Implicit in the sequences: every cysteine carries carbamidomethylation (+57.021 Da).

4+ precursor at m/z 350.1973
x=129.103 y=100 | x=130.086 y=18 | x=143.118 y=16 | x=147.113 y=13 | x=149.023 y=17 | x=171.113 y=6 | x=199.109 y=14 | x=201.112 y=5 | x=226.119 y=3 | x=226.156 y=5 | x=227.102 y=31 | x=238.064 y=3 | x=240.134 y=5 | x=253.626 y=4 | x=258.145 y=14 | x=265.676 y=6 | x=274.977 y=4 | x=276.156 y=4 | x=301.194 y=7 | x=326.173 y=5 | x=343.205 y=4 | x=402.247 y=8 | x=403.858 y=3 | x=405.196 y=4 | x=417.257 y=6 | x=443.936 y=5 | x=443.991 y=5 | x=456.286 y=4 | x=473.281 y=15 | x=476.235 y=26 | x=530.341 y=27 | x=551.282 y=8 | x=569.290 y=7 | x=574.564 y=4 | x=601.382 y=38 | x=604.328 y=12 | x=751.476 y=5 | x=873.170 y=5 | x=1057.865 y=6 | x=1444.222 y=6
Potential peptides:
1) KPEVKDPKAEEK (0.98)
Modifications: none
Formula: C61H104N16O21
Error: +2.8 ppm
Share of listed intensity explained: 43%
Bonds covered: 6 of 11
Order taken from the database: K1-P2, E3-P7
Matched peaks:
y1	147.113
y2	276.156
y3	405.196
y4	476.235
y5	604.328
b2	226.156
y1-H2O	129.103
y1-NH3	130.086
y2-H2O	258.145
int PEV	326.173
int PEVKD	569.290

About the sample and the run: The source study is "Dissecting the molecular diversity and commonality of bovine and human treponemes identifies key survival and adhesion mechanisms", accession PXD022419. Conditions of this sample: material: cell pellet. The digestion used trypsin. The peptides were measured on Q Exactive.